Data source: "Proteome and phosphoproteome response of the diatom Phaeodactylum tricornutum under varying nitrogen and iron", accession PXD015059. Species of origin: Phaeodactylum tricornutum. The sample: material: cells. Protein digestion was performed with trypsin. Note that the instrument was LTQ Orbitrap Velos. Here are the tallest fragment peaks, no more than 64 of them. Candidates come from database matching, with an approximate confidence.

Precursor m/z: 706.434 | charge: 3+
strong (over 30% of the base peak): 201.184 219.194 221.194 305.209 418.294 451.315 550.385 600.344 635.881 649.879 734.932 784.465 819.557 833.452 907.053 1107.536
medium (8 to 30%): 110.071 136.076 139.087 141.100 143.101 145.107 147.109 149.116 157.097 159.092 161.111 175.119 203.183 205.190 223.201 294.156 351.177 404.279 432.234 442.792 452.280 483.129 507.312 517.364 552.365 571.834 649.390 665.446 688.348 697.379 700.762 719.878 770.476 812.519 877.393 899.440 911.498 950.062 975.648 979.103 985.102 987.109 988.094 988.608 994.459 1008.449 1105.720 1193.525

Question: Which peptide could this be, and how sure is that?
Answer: (+304.21)-FK(+304.21)EEGVLGVVK(+304.21), 90%

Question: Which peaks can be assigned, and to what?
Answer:
  305.209 tag ion
  442.792 b2 2+
  451.315 y1
  452.280 b1
  507.312 b3 2+
  550.385 y2
  571.834 b4 2+
  600.344 b5 2+
  649.879 b6 2+
  700.762 parent-NH3 3+
  734.932 b8 2+
  784.465 b9 2+
  819.557 y5
  975.648 y7

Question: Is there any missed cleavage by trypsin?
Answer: 1: after K2.